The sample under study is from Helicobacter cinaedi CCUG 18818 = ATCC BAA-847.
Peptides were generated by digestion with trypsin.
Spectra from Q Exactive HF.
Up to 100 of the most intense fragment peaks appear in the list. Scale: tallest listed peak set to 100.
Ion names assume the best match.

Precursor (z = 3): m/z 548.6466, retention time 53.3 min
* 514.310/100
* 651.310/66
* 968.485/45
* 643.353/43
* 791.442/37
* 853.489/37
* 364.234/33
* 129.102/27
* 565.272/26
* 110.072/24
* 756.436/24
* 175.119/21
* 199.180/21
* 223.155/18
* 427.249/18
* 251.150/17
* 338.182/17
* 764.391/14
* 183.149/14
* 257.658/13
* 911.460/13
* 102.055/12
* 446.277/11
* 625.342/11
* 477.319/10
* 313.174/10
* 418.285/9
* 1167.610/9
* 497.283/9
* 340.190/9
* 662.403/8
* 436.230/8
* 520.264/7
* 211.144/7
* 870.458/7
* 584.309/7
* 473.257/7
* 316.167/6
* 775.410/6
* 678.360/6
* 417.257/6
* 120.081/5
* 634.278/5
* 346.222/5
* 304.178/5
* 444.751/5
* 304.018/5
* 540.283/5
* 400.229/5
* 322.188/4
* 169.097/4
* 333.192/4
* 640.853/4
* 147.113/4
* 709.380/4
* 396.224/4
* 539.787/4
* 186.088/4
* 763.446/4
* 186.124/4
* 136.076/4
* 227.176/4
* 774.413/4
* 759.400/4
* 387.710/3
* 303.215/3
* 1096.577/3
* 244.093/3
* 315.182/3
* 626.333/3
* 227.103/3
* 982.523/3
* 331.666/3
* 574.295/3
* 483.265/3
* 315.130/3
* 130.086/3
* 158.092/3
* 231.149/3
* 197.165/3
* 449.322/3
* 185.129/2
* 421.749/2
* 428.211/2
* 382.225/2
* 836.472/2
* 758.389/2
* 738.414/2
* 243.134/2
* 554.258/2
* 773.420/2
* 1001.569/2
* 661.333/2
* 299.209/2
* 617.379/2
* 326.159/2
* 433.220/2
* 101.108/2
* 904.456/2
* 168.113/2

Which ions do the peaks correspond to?
175.12 -> y1 | 303.22 -> y2 | 417.26 -> y3 | 514.31 -> y4 | 257.66 -> y4^2 | 643.35 -> y5 | 756.44 -> y6 | 853.49 -> y7 | 427.25 -> y7^2 | 1096.58 -> y9 | 1167.61 -> y10 | 584.31 -> y10^2 | 640.85 -> y11^2 | 709.38 -> y12^2 | 473.26 -> y12^3 | 227.18 -> b2 | 364.23 -> b3 | 477.32 -> b4 | 662.40 -> b6 | 791.44 -> b7 | 396.22 -> b7^2 | 444.75 -> b8^2 | 158.09 -> y1-17 | 400.23 -> y3-17 | 497.28 -> y4-17 | 625.34 -> y5-18 | 313.17 -> y5-18^2 | 539.79 -> y9-18^2 | 540.28 -> y9-17^2 | 346.22 -> b3-18 | 774.41 -> b7-17 | 387.71 -> b7-17^2 | 199.18 -> a2 | 449.32 -> a4 | 763.45 -> a7 | 183.15 -> internal PL-28 | 185.13 -> internal IA | 186.09 -> internal AN | 211.14 -> internal PL | 223.16 -> internal IH-28 | 227.10 -> internal EP | 243.13 -> internal LE | 244.09 -> internal NE | 251.15 -> internal IH | 315.13 -> internal ANE | 322.19 -> internal HIA | 428.21 -> internal IANE | 436.23 -> internal HIAN | 101.11 -> immonium K | 102.06 -> immonium E | 110.07 -> immonium H

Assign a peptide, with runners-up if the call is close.
LIHIANEPLEPNKR
How sure: 99%
Other candidates: none close